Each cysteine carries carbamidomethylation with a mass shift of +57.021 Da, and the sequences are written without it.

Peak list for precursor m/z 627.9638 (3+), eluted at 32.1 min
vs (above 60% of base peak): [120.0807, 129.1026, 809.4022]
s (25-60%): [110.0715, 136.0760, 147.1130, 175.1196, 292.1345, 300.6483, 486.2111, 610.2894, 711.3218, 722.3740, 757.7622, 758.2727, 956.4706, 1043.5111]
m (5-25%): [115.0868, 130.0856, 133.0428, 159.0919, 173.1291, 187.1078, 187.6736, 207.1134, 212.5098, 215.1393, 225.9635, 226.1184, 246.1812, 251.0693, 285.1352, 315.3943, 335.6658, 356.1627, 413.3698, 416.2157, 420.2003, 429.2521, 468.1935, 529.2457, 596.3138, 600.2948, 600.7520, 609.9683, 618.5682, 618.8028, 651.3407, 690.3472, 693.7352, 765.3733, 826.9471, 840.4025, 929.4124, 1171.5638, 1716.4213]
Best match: FHSNPQQSFSAEFEVK [99%]
Mods: none | Formula: C85H120N22O27 | Calculated monoisotopic mass: 1880.8693 Da | Error: +0.1 ppm | Explained intensity: 52% | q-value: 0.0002 | Observed mass: 1880.870 Da
Peak assignments: imm. F = 120.08, y7 = 809.40, y1-H2O = 129.10, b4 = 486.21, y1 = 147.11, y9 = 1043.51, imm. H = 110.07, b6 = 711.32, y6 = 722.37, b5(2+) = 292.13, y8 = 956.47, y1-NH3 = 130.09, PQ internal = 226.12, b2 = 285.14, b6(2+) = 356.16, y10 = 1171.56, b7(2+) = 420.20, y5 = 651.34, b4-H2O = 468.19, y2 = 246.18

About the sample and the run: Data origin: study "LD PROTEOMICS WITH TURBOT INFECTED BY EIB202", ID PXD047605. Organism(s): Scophthalmus maximus. Recorded for this sample: material: liver lipid droplets; time: 48 hours post-injection; treatment: PBS injection (control). The peptides result from digestion with trypsin. Instrument: Q Exactive HF; fragmentation: HCD.